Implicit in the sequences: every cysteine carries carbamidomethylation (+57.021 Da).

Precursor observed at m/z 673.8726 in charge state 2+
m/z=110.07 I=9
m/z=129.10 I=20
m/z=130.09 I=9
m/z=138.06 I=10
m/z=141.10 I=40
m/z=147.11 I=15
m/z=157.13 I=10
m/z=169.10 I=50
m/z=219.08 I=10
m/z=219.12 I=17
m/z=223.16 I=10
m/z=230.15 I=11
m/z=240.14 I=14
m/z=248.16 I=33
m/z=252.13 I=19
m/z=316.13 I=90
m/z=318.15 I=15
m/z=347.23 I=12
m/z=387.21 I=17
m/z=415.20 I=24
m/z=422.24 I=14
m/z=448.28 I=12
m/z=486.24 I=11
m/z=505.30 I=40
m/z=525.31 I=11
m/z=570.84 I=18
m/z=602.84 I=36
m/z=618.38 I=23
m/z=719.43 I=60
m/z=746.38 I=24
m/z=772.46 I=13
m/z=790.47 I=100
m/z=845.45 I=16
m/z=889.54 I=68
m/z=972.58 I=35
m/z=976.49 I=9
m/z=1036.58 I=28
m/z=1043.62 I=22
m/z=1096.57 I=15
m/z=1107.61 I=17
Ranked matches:
#1 AAPAM(+15.99)VATLGTVTK (confidence 99%)
Chemical formula: C58H103N15O19S
Calculated mass: 1345.7275 Da
Precursor error: +2.3 ppm
Share of listed intensity explained: 82%
Backbone bonds with an ion: 12 of 13
Protein match: Serine/threonine-protein phosphatase 6 regulatory subunit 2 (PPP6R2, O75170)
Protein positions: 936-949
Species: Homo sapiens
Measured neutral mass: 1345.731 Da
Fragment assignments:
129.10 y1-H2O
130.09 y1-NH3
141.10 int AP-CO
147.11 y1
169.10 int AP
219.08 int AM(+15.99)
230.15 y2-H2O
240.14 b3
248.16 y2
316.13 int PAM(+15.99)
318.15 int AM(+15.99)V
347.23 y3
415.20 int PAM(+15.99)V
448.28 y4
486.24 int PAM(+15.99)VA
505.30 y5
570.84 y12-CH4SO^2
602.84 y12^2
618.38 y6
719.43 y7
772.46 y8-H2O
790.47 y8
889.54 y9
972.58 y10-CH4SO
1036.58 y10
1043.62 y11-CH4SO
1107.61 y11

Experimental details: Biological source: Homo sapiens. Peptides were fragmented with HCD.